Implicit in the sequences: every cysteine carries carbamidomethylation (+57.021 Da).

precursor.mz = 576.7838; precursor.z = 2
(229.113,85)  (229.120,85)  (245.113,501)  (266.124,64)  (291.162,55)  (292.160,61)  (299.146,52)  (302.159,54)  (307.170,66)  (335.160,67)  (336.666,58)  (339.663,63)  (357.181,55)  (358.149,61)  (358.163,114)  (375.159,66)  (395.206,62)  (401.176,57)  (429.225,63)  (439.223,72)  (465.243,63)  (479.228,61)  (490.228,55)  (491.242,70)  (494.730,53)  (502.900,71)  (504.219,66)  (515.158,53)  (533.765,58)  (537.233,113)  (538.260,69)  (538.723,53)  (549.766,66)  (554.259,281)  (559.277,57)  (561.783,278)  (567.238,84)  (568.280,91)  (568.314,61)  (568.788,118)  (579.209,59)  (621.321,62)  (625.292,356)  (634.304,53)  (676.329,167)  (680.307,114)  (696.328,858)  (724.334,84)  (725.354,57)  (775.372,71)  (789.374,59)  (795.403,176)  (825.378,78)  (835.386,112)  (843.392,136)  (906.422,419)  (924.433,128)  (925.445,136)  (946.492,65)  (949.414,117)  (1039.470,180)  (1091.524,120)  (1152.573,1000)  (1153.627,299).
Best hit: LDEVAADTYR
P(correct): 0.90
Elemental formula: C49H77N13O19 | Theoretical neutral mass: 1151.5459 Da | Error: +6.2 ppm | Matched intensity: 34% | Bonds covered: 7 of 9 | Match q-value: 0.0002 | Residues whose order the peaks leave open: T8-R10
Interpreted peaks:
b2	229.120
y6-H2O(2+)	339.663
b3	358.163
y3	439.223
y4-NH3	537.233
y4	554.259
y5	625.292
y6	696.328
y7	795.403
y8-H2O	906.422
y8	924.433
y9	1039.470

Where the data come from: Organism(s): Caulobacter vibrioides NA1000. Experimental condition: strain: NA1000; material: whole cells. Protease for the digest: trypsin. Mass spectrometer: timsTOF Pro.